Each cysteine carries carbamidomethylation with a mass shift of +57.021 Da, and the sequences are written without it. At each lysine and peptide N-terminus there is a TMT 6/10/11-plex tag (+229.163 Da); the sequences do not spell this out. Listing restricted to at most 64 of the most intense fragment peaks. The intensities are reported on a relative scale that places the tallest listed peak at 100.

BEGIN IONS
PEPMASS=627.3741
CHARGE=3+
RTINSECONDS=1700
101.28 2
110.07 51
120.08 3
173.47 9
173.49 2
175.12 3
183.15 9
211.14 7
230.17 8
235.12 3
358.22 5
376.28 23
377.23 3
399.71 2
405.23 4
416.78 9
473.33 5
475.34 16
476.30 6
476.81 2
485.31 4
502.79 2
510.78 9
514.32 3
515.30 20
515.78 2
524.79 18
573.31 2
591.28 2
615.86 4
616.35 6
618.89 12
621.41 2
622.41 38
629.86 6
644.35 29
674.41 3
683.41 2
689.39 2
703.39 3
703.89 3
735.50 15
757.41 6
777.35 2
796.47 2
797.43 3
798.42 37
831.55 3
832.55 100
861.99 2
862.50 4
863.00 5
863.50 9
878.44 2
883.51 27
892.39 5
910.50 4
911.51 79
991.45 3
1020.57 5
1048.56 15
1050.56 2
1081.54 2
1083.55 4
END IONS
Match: GLDEPGLHPLFVK - 99%
Theoretical neutral mass: 1879.0973 Da; Mass error: +1.7 ppm; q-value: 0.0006; Protein match: MI domain-containing protein (CHLRE_09g415800v5, A0A2K3DG12); Position in protein: 487-499; Protein's organism: Chlamydomonas reinhardtii; Neutral mass: 1879.100 Da
Assigned peaks:
832.55  y5
911.51  b7
110.07  imm. H
622.41  y3
798.42  b6
644.35  b4
883.51  a7
376.28  y1
515.30  b3
524.79  b8²⁺
475.34  y2
735.50  y4
1048.56  b8
618.89  y9²⁺
416.78  y5²⁺
183.15  internal-PL-CO
230.17  cleaved tag
211.14  internal-PL
616.35  a4
629.86  b10²⁺
1020.57  a8
358.22  internal-PLF
485.31  y6²⁺
405.23  internal-PGLH
235.12  internal-HP
674.41  y10-H2O²⁺
703.89  b11²⁺ 13C
120.08  imm. F
703.39  b11²⁺
515.78  b8-H2O²⁺
573.31  b9²⁺
683.41  y10²⁺

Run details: Organism: Chlamydomonas reinhardtii. Experimental condition: material: extracellular vesicles from culture medium. enzyme=trypsin. Peptides were fragmented with HCD and the spectra were recorded on Orbitrap Fusion.